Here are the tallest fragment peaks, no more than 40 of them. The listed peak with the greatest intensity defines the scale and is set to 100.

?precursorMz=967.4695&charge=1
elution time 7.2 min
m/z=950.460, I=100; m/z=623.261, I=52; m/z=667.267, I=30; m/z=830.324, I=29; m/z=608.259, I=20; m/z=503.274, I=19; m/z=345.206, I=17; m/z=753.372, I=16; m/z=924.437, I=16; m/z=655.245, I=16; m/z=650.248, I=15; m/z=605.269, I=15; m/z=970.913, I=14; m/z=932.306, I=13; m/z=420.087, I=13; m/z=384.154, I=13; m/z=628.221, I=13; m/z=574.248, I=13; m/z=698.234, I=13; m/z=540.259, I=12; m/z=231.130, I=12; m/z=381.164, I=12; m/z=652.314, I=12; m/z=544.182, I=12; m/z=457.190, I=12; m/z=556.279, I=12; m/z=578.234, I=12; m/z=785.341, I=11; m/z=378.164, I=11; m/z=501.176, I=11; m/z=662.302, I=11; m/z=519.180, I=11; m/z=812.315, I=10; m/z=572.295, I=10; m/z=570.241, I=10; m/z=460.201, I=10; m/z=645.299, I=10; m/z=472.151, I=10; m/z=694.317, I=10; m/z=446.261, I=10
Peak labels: 345.206: y3 | 378.164: b3 | 446.261: y4 | 503.274: y5 | 572.295: y6-H2O | 605.269: b6-H2O | 623.261: b6 | 753.372: y7 | 950.460: parent-NH3
Likeliest peptide: DVYSGTPTK (prob. 0.99)
Formula: C42H66N10O16 | Calculated mass: 966.4658 Da | Precursor mass error: -3.7 ppm | Matched intensity: 38% | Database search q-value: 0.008 | Source protein: Histone RNA hairpin-binding protein (SLBP, Q14493) | Measured neutral mass: 966.462 Da

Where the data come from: The biological material was derived from Homo sapiens. Sample details: material: pleural effusion cells; clinical group: epithelioid malignant pleural mesothelioma; extract: HLA class I peptides (W6/32 immunoprecipitation). A protease was not used on the sample before the peptides were measured. Which instrument? Bruker Daltonics timsTOF series.